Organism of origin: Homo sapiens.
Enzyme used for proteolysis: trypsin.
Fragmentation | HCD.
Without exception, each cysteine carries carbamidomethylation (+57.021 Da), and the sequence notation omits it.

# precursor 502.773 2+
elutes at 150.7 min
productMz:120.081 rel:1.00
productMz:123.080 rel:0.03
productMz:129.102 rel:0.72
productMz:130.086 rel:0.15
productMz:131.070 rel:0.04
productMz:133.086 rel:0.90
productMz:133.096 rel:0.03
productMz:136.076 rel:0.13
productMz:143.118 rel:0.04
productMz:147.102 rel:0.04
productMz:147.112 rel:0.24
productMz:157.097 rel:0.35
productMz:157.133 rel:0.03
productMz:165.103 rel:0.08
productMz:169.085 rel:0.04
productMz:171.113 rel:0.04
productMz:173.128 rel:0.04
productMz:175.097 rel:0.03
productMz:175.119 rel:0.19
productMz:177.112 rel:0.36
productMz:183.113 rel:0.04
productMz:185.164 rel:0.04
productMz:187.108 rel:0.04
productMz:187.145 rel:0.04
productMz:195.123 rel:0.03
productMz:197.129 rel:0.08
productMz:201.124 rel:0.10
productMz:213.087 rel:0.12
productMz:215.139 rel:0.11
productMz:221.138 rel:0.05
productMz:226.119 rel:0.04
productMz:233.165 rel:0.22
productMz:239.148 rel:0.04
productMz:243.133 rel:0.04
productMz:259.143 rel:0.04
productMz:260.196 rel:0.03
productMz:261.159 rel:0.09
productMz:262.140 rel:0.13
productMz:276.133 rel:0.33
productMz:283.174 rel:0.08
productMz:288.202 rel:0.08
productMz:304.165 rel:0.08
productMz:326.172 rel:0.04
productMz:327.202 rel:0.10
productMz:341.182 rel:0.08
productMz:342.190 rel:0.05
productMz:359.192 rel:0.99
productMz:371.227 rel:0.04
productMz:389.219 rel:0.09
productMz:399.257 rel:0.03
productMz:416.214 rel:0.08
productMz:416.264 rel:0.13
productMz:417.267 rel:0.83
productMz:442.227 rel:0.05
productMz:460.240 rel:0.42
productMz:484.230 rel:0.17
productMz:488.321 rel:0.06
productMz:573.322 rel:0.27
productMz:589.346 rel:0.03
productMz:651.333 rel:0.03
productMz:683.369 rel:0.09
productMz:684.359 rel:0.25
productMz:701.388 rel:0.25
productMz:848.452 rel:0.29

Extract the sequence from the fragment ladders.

The 2+ precursor at m/z 502.773 corresponds to a neutral mass of 1003.531 Da.

For the y series, read from the C-terminus and start from water plus a proton (19.018):
y1 147.112: +128.094 = K
y2 262.140: +115.028 = D
y3 359.192: +97.052 = P
y4 460.240: +101.048 = T
y5 573.322: +113.082 = L/I
y6 701.388: +128.066 = Q
y7 848.452: +147.064 = F
Last y ion to whole peptide (MH+): 156.09 = tentatively R, or G + V, order unknown

Series: b; read from: N-terminus; start: a proton (1.007):
b ion 157.097: +156.090 = tentatively R, or G + V, order unknown
b ion 304.165: +147.068 = F

Together the steps give <gap 156.090>FQLTPDK, with each open stretch written as its mass. I and L are not distinguished.

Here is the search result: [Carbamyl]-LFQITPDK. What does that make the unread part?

[Carbamyl]-L weighs 156.090, for the gap of 156.090.
Peptide mass: 1003.534 Da (calculated).

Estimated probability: 99%
Matched peaks: Imm-F (120.081) | a1 (129.102) | y1-NH3 (130.086) | y1 (147.112) | b1 (157.097) | internal-IT-CO (187.145) | internal-IT-H2O (197.129) | internal-PD (213.087) | internal-IT (215.139) | y2 (262.140) | internal-FQ (276.133) | b2 (304.165) | y3-H2O (341.182) | y6-H2O++ (342.190) | y3 (359.192) | internal-FQI (389.219) | y7-NH3++ (416.214) | y4-H2O (442.227) | y4 (460.240) | y5 (573.322) | y6-H2O (683.369) | y6-NH3 (684.359) | y6 (701.388) | y7 (848.452)